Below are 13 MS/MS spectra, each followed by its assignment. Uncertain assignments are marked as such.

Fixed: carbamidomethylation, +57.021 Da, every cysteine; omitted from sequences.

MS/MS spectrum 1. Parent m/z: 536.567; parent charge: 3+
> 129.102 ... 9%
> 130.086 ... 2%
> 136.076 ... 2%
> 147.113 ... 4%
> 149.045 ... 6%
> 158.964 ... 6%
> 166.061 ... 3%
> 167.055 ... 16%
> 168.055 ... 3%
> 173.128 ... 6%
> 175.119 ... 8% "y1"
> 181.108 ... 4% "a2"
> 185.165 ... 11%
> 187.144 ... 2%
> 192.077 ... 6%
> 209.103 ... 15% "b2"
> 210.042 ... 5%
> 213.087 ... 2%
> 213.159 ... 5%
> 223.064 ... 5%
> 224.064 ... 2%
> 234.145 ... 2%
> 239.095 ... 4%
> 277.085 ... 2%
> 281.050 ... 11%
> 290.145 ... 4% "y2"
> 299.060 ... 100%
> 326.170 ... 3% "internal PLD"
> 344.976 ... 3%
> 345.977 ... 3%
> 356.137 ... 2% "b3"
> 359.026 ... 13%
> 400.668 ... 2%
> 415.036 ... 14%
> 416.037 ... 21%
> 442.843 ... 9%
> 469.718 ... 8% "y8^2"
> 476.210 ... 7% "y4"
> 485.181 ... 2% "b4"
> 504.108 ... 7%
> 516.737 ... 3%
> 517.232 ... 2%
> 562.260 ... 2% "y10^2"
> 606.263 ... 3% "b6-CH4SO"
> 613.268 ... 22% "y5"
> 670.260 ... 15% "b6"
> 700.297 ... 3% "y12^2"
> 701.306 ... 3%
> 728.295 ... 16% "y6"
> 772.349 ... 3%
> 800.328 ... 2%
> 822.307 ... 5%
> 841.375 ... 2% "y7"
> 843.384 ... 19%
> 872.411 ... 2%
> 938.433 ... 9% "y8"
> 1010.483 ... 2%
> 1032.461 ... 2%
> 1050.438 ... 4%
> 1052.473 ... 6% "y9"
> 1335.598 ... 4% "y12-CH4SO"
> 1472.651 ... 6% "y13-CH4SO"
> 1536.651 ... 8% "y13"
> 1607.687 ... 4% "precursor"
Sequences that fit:
1. AHM[+15.9949]EANPLDHGEDR (confidence 0.99)
Monoisotopic mass: 1606.6794 Da; Species: Nitrososphaera viennensis; Precursor neutral mass: 1606.679 Da; Residues the ladder does not order: G11-E12

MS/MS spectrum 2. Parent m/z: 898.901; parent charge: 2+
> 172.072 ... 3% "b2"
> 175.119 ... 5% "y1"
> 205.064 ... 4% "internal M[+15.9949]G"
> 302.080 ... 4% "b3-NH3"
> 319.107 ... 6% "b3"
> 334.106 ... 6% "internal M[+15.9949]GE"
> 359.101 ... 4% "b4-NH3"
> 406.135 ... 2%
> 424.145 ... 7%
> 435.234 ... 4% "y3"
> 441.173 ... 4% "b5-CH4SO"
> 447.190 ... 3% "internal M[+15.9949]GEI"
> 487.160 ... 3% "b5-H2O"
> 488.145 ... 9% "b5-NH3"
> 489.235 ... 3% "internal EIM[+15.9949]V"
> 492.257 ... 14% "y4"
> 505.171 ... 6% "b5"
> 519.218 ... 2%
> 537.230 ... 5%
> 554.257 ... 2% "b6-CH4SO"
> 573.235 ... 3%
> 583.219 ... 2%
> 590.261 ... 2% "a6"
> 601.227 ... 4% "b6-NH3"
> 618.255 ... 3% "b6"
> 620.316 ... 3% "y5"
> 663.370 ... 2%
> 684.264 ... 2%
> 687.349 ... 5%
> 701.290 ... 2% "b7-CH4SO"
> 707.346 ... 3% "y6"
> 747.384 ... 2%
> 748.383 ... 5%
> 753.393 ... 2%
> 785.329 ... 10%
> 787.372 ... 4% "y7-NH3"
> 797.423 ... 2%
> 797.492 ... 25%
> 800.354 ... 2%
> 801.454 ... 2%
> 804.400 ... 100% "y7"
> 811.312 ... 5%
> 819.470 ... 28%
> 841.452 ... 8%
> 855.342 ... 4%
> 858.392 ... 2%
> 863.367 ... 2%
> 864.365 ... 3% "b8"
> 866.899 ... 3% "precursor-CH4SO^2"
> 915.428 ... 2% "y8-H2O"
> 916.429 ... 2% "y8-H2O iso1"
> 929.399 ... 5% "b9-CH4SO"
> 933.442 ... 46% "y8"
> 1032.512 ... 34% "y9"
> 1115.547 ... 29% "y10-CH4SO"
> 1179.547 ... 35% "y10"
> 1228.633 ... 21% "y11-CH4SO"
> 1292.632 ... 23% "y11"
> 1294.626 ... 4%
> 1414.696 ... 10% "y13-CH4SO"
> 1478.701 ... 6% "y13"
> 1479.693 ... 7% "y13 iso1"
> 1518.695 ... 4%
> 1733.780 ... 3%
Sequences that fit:
1. GNM[+15.9949]GEIM[+15.9949]VEPSQGPYR (confidence 0.99)
Monoisotopic mass: 1795.7869 Da; Species: Nitrososphaera viennensis; Precursor neutral mass: 1795.787 Da; Residues the ladder does not order: G1-N2, G4-E5, P14-Y15

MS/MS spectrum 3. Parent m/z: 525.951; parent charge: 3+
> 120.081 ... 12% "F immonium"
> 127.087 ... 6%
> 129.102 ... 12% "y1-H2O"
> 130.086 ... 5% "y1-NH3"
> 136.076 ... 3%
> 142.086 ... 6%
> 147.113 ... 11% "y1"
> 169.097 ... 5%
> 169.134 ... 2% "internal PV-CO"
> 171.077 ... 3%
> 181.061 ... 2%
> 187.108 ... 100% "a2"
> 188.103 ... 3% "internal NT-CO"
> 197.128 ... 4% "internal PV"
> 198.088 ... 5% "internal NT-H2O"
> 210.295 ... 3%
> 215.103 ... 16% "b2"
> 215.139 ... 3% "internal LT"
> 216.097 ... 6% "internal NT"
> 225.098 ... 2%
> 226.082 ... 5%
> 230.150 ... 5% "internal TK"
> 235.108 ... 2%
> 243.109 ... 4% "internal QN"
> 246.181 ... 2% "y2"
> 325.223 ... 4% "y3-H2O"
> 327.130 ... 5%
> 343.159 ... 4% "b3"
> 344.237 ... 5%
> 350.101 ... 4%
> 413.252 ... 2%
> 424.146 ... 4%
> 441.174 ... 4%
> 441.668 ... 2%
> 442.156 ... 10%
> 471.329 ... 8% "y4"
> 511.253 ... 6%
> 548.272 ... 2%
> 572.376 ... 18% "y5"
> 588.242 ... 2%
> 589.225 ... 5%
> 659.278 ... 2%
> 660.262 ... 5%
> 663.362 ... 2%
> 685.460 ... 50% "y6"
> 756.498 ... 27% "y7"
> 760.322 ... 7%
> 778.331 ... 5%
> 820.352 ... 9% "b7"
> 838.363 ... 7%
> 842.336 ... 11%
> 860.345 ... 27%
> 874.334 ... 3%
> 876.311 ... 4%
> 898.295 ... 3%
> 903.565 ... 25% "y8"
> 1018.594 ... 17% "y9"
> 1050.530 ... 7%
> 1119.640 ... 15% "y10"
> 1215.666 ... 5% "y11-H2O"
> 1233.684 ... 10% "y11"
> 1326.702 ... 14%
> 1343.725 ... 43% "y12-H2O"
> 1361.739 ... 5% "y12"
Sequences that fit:
1. DVQNTDFALTKPVK (confidence 0.99)
Monoisotopic mass: 1574.8304 Da; Species: Nitrososphaera viennensis; Precursor neutral mass: 1574.831 Da; Residues the ladder does not order: D1-V2, K11-P12

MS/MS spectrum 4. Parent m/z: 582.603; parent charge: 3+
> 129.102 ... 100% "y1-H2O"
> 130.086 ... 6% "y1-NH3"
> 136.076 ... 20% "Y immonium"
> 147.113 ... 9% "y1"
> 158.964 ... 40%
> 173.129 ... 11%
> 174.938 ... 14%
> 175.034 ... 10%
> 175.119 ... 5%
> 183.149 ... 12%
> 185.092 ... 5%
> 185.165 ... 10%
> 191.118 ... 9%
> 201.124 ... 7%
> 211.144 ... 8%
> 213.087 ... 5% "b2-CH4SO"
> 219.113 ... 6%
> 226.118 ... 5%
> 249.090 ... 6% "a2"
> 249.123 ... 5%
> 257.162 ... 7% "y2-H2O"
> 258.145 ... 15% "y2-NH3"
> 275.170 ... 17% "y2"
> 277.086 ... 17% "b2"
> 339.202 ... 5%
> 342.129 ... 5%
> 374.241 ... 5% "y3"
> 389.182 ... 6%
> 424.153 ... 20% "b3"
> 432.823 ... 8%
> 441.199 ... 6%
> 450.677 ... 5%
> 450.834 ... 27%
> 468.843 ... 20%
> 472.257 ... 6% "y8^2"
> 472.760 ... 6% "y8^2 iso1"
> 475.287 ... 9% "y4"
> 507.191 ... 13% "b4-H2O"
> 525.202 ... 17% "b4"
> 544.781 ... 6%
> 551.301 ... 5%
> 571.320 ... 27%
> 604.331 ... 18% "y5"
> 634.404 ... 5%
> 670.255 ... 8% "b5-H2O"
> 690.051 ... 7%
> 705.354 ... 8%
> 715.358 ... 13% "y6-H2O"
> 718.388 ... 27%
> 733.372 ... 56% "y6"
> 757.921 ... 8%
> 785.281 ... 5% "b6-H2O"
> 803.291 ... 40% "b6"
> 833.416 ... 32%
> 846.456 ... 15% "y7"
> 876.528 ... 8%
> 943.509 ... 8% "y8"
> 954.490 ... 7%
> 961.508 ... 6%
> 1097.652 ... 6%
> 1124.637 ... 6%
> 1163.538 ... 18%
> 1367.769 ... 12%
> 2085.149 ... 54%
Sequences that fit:
1. M[+15.9949]EFTYDPLEETVQK (confidence 0.99)
Monoisotopic mass: 1744.7866 Da; Species: Nitrososphaera viennensis; Precursor neutral mass: 1744.787 Da; Residues the ladder does not order: M1-E2, Y5-D6

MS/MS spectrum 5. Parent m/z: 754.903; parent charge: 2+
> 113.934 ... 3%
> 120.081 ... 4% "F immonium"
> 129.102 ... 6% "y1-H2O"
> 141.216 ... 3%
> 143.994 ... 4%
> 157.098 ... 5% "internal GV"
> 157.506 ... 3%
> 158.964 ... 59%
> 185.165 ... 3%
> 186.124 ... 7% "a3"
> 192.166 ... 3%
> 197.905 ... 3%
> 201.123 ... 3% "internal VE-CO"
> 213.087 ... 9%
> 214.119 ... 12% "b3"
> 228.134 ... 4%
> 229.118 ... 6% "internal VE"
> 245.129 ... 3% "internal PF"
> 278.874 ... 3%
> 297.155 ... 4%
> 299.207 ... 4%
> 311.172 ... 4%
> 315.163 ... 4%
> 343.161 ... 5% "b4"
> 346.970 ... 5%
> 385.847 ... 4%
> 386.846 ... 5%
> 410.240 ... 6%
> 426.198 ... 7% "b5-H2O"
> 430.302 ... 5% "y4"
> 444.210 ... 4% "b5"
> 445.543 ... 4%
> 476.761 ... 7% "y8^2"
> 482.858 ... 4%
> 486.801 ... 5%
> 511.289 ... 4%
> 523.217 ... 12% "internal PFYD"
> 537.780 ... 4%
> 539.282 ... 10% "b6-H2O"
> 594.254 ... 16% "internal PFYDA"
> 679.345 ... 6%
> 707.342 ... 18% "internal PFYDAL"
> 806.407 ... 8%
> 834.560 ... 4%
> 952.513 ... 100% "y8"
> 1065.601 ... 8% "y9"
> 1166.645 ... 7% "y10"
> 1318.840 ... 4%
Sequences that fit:
1. GGVETLPFYDALVK (confidence 0.90)
Monoisotopic mass: 1507.7922 Da; Species: Nitrososphaera viennensis; Precursor neutral mass: 1507.791 Da; Residues the ladder does not order: G1-V3, P7-D10, A11-K14

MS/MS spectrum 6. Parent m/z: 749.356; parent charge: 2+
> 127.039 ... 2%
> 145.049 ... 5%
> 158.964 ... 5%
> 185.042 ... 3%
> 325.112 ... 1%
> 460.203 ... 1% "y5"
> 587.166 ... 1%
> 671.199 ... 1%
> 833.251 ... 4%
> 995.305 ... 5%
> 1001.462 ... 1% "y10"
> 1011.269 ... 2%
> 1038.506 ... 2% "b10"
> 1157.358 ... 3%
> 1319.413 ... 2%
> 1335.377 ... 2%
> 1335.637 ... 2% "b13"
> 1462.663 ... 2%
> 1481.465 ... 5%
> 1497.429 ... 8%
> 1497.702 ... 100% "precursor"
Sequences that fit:
1. GRGPEAQEGRPAESG (confidence 0.60)
Precursor neutral mass: 1496.697 Da

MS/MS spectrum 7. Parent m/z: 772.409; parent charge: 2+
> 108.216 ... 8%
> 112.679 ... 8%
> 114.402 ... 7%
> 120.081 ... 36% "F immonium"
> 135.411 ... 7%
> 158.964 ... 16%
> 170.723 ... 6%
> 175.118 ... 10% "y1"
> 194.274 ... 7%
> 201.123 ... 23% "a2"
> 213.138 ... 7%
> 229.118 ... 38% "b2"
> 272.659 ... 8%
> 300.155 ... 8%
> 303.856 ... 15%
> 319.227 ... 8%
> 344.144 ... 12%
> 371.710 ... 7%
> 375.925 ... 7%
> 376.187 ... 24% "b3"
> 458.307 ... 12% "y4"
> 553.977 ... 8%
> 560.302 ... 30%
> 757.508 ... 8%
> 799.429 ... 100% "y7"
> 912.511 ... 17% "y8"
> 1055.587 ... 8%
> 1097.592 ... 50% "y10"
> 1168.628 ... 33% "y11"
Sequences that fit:
1. DLFAGQLPEDIVAR (confidence 0.99)
Monoisotopic mass: 1542.8042 Da; Species: Nitrososphaera viennensis; Precursor neutral mass: 1542.803 Da; Residues the ladder does not order: D1-L2, G5-Q6, P8-D10, I11-A13

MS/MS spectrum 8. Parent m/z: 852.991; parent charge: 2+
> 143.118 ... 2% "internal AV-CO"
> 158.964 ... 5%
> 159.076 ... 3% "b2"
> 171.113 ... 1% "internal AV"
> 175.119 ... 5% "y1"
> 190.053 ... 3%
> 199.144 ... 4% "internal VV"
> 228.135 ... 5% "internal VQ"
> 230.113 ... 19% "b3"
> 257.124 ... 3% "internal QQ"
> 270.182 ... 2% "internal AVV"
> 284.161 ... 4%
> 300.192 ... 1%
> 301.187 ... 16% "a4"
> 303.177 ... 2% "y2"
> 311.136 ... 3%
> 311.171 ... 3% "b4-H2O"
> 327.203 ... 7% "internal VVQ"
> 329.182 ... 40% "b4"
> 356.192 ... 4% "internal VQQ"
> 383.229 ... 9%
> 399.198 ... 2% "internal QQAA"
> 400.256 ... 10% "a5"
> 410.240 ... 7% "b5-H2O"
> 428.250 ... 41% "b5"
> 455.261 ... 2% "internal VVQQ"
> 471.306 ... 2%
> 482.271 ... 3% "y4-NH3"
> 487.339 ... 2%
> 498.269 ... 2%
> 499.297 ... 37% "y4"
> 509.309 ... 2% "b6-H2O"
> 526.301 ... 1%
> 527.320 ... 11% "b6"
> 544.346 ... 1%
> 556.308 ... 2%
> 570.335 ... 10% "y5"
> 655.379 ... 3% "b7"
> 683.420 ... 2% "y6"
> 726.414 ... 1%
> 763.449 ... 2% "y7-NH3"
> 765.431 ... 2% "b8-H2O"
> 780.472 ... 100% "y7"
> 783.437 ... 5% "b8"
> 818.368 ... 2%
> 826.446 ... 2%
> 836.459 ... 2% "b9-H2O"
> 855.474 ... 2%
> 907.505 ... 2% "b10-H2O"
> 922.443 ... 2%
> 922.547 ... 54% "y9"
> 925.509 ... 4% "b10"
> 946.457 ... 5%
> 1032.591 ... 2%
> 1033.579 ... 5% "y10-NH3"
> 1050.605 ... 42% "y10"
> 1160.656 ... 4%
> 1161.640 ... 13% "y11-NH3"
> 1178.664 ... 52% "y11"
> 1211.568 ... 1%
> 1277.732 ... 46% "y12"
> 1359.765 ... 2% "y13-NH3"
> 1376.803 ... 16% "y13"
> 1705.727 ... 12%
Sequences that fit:
1. TGAVVVQQAAPLAPVQR (confidence 0.99)
Monoisotopic mass: 1703.9683 Da; Species: Nitrososphaera viennensis; Precursor neutral mass: 1703.967 Da; Residues the ladder does not order: T1-G2, P14-V15

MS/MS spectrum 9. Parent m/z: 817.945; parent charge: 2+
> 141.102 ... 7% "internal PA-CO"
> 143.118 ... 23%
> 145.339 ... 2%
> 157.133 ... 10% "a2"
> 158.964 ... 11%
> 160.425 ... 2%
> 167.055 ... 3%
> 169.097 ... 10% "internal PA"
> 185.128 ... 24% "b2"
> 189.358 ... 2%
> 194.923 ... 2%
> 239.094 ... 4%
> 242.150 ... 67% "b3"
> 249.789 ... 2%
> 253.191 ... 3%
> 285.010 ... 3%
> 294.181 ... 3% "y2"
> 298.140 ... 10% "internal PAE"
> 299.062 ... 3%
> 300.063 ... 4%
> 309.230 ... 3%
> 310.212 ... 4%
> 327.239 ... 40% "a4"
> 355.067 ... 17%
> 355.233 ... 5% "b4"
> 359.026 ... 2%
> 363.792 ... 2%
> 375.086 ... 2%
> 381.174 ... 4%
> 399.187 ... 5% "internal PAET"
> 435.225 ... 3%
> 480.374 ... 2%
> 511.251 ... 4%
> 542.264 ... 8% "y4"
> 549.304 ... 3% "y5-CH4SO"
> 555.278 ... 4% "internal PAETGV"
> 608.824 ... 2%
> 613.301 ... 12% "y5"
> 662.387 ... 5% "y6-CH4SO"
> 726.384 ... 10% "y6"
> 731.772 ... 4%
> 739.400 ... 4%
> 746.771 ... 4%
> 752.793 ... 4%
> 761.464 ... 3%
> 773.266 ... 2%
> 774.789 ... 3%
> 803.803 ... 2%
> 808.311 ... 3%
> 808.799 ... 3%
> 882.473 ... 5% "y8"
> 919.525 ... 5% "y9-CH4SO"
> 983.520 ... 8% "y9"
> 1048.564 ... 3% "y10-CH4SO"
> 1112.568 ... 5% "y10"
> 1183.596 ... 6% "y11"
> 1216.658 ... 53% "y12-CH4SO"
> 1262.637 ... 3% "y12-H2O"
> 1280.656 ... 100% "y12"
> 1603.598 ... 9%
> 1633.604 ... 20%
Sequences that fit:
1. ALGIPAETGVLATM[+15.9949]FK (confidence 0.99)
Monoisotopic mass: 1633.8749 Da; Species: Nitrososphaera viennensis; Precursor neutral mass: 1633.875 Da; Residues the ladder does not order: A1-L2, G9-V10, T13-M14, F15-K16

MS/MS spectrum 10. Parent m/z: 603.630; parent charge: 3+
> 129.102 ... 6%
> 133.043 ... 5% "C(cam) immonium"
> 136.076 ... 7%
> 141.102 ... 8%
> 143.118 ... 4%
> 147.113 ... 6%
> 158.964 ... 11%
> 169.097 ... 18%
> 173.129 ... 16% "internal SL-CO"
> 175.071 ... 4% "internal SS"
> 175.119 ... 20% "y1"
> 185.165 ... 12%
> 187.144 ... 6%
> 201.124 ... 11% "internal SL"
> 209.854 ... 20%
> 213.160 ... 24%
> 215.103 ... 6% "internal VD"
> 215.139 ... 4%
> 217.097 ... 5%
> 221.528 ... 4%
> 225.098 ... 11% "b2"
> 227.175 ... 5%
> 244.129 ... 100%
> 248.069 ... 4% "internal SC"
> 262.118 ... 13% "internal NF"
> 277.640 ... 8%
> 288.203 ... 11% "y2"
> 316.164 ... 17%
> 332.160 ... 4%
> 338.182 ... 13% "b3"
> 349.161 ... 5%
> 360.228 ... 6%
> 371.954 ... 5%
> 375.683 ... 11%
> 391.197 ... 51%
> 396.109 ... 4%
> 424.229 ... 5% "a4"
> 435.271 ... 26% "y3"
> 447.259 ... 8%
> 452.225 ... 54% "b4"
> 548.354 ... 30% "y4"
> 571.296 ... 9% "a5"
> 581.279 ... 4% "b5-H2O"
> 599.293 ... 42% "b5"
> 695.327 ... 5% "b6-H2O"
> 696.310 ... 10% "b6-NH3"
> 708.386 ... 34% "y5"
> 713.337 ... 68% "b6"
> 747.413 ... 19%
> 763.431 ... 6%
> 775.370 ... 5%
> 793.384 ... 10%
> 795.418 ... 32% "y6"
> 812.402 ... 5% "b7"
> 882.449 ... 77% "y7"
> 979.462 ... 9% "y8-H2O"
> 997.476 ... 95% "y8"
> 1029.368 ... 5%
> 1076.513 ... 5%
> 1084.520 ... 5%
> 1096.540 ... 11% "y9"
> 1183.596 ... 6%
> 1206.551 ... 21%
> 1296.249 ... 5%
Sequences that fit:
1. HSLNFNVDSSCLFLR (confidence 0.99)
Monoisotopic mass: 1807.8676 Da; Species: Nitrososphaera viennensis; Precursor neutral mass: 1807.868 Da; Residues the ladder does not order: H1-S2

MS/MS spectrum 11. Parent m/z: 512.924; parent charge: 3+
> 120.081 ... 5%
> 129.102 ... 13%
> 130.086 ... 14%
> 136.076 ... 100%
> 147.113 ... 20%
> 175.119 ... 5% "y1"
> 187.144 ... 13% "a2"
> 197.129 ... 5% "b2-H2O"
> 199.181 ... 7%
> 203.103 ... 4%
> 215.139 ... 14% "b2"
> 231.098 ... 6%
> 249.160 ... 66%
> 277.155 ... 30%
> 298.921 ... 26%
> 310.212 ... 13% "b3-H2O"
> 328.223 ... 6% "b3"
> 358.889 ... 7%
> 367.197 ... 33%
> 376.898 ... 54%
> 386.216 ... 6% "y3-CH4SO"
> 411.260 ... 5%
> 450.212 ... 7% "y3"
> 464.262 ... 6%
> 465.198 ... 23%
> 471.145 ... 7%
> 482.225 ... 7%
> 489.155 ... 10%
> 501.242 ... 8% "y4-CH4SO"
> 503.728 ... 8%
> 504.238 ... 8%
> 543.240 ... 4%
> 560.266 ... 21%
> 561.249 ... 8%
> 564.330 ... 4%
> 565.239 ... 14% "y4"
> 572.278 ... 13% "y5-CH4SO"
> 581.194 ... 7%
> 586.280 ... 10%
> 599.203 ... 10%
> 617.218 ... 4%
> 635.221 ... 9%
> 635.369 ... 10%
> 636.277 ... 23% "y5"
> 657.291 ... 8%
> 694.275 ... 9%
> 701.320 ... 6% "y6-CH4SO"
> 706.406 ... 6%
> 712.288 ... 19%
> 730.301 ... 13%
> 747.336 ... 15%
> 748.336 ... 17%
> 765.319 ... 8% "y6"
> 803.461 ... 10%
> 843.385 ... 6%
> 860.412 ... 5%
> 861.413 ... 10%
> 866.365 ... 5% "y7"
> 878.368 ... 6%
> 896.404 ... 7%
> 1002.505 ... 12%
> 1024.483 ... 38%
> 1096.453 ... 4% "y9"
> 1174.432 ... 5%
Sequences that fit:
1. ITLITETEADM[+15.9949]QR (confidence 0.90)
Monoisotopic mass: 1535.7501 Da; Species: Nitrososphaera viennensis; Precursor neutral mass: 1535.750 Da; Residues the ladder does not order: I1-T2, T5-E6, M11-Q12

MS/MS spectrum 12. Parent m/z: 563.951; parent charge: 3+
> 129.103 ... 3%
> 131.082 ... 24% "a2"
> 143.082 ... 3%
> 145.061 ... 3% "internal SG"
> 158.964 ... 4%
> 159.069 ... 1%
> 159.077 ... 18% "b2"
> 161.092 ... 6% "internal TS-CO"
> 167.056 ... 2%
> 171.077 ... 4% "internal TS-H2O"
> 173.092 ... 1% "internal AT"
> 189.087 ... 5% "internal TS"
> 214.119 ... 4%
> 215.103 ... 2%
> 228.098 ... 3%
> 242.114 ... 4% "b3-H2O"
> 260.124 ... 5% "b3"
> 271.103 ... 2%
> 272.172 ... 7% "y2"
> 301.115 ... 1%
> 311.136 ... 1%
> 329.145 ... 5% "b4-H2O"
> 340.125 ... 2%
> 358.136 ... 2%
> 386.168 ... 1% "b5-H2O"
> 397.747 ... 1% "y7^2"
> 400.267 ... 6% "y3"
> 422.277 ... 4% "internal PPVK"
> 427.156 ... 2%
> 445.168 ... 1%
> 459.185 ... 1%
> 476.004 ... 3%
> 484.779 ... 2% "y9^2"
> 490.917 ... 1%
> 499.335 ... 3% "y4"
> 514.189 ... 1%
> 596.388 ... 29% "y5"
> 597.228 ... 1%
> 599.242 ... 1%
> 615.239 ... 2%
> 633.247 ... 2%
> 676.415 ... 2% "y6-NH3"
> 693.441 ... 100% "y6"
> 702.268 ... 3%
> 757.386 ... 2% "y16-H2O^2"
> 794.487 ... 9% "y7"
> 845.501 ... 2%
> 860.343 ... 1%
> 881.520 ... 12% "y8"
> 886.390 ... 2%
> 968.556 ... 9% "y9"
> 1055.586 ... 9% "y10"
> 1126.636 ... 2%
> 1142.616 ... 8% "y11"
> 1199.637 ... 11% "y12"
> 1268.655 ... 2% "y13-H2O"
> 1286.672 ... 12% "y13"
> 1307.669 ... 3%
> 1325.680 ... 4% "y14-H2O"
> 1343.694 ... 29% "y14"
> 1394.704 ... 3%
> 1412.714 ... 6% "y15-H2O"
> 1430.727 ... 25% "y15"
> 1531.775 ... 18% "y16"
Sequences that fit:
1. SATSGSGSSSSTPPVKPR (confidence 0.99)
Monoisotopic mass: 1688.8329 Da; Species: Nitrososphaera viennensis; Precursor neutral mass: 1688.831 Da; Residues the ladder does not order: S1-A2, P17-R18

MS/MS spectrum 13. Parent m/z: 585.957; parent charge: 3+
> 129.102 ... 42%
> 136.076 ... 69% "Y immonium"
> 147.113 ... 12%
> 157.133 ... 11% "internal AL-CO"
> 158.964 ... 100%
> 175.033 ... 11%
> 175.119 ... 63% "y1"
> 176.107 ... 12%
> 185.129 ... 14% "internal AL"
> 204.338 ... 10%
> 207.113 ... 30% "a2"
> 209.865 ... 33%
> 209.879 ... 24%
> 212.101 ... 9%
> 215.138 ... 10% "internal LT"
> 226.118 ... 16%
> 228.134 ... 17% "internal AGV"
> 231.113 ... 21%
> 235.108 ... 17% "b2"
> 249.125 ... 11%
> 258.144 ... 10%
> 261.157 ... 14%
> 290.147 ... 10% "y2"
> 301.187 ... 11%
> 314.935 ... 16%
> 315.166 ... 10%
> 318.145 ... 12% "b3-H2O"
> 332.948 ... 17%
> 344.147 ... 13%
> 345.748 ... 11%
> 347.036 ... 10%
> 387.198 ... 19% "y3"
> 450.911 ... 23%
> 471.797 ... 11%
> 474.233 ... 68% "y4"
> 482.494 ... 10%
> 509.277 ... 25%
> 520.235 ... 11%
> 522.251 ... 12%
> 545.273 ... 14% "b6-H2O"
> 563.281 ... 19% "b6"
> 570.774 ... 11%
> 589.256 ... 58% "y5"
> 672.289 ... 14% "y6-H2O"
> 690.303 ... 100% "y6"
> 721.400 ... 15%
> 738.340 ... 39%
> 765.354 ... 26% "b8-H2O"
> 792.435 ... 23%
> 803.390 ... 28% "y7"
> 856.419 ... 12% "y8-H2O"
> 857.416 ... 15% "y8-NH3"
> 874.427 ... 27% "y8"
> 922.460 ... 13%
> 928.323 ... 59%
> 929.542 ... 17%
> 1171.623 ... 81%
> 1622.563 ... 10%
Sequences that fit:
1. YATAGVYGVALTDSPDR (confidence 0.99)
Monoisotopic mass: 1754.8475 Da; Species: Nitrososphaera viennensis; Precursor neutral mass: 1754.849 Da; Residues the ladder does not order: Y1-A2, T3-V6, Y7-V9

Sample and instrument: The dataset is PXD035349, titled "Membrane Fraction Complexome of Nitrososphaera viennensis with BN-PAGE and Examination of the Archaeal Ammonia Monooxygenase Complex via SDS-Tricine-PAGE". The sample material stems from Nitrososphaera viennensis EN76. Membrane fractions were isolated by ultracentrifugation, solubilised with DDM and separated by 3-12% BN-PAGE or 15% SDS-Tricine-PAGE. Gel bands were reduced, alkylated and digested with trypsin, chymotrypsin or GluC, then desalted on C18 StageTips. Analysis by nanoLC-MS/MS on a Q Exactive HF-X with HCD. The sample was digested using trypsin. Fragment m/z values are singly charged equivalents where a charge could be assigned, and as recorded otherwise.